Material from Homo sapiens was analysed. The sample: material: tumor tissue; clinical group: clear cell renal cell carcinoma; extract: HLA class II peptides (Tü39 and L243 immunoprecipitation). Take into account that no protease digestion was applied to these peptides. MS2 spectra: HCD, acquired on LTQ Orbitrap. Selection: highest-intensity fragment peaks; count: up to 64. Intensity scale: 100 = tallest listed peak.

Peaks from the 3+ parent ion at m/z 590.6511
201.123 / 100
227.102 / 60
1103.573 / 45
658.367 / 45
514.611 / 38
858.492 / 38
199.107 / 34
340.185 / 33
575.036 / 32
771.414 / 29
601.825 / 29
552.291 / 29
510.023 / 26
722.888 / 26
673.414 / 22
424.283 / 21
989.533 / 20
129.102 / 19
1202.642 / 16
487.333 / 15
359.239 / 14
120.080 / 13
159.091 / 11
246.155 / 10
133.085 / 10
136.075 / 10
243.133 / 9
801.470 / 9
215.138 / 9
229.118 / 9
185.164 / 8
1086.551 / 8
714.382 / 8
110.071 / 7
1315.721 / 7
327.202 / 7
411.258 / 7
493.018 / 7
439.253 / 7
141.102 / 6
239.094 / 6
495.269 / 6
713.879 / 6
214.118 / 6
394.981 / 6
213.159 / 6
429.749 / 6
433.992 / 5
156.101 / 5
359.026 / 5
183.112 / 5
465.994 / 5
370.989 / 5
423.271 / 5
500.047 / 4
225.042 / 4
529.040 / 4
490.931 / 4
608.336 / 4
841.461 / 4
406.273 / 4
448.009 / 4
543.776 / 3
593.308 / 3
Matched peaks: 159.091 = imm(W), 185.164 = internal-LV-CO, 199.107 = internal-PE-CO, 201.123 = a2, 213.159 = internal-LV, 214.118 = internal-VN, 215.138 = internal-EL-CO, 227.102 = internal-PE, 229.118 = b2, 243.133 = internal-EL, 246.155 = y2, 327.202 = internal-LVN, 340.185 = internal-IPE, 359.239 = y3, 429.749 = y7++, 439.253 = internal-PELV, 487.333 = y4, 495.269 = y8++, 514.611 = y13+++, 543.776 = y9-NH3++, 552.291 = y9++, 593.308 = y10-NH3++, 601.825 = y10++, 658.367 = y11++, 673.414 = y5, 713.879 = y12-H2O++, 714.382 = y12-H2O++ 13C, 722.888 = y12++, 771.414 = y13++, 801.470 = y6, 841.461 = y7-NH3, 858.492 = y7, 989.533 = y8, 1086.551 = y9-NH3, 1103.573 = y9, 1202.642 = y10, 1315.721 = y11
Candidate peptides:
#1 DIPELVNMGQWKIRA | 0.99
Molecular formula: C79H128N22O22S
Theoretical neutral mass: 1768.9294 Da
Error: +1.2 ppm
Share of listed intensity explained: 76%
Bond coverage: 12 of 14
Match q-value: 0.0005
Species: Homo sapiens